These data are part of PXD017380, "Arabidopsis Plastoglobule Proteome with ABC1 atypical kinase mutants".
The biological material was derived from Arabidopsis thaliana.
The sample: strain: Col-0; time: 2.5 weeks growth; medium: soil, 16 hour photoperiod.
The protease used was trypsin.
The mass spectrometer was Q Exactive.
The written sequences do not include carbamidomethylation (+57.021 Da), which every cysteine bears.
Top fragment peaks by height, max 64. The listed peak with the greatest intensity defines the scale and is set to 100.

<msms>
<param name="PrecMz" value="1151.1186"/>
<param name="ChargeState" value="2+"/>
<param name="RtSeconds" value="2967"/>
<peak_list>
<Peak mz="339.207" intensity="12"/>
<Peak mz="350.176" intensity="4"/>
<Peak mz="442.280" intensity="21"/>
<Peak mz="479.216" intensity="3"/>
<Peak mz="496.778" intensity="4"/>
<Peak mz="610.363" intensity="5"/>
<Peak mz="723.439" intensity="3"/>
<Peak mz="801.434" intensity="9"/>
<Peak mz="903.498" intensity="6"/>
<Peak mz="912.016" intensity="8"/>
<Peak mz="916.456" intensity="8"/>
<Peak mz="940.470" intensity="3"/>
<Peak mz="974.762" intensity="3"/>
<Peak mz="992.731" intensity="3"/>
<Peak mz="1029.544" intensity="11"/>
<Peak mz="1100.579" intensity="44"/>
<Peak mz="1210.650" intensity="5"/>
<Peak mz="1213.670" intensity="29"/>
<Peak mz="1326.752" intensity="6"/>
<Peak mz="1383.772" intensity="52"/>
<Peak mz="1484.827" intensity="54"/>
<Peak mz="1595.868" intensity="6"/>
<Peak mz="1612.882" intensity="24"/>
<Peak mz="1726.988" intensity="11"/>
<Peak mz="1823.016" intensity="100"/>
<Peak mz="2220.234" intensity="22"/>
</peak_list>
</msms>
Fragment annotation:
1823.016,y17
1484.827,y14
1383.772,y13
1100.579,y10
1213.670,y11
1612.882,y15
442.280,y4
339.207,PLQ internal
1029.544,y9
801.434,y7
916.456,y8
912.016,y17^2
1595.868,y15-NH3
1326.752,y12
903.498,y17-NH3^2
610.363,PLQTGL internal
350.176,b3
479.216,b4
Assignment: SVYEPLQTGLIAIDS(fo)MIPIGR - 0.85
Elemental formula: C103H169N25O32S
Calculated monoisotopic mass: 2300.2086 Da
Error: +6.1 ppm
Intensity explained: 88%
Bonds covered: 12 of 20
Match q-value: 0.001
Protein's organism: Arabidopsis thaliana
Observed mass: 2300.223 Da
Order not fixed by the main ion series: S1-Y3, P5-L6, S15-I17, P18-R21